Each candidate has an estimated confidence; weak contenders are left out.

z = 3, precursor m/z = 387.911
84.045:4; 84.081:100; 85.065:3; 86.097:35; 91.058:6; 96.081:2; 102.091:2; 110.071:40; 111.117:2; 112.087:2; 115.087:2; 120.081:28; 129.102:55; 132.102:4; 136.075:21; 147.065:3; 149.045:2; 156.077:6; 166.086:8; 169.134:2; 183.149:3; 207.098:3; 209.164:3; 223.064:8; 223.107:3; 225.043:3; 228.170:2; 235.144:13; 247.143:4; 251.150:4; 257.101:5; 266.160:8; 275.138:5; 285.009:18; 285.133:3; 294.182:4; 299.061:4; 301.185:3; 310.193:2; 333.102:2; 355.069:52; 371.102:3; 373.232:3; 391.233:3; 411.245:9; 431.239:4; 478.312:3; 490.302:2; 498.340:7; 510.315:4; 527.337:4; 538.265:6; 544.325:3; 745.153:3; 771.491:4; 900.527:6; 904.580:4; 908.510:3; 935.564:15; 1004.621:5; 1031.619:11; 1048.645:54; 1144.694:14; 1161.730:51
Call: KYVKVLHKF 80%
Fragment annotation: immonium K-NH3 (84.081), immonium H (110.071), immonium L/I (86.097), immonium F (120.081), immonium Y (136.075), y(1) (166.086), b(2)-NH3 (275.138), y(6) (771.491), y(2) (294.182), y(3) (431.239), b(5)-NH3 2+ (301.185), y(4) (544.325), int(KVLH) (478.312), b(3) (391.233), b(8)-NH3 2+ (490.302)

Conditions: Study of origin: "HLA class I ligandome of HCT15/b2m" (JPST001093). The analysed material came from Homo sapiens. Note that the peptides were measured with no protease digestion. Acquisition instrument: Q Exactive.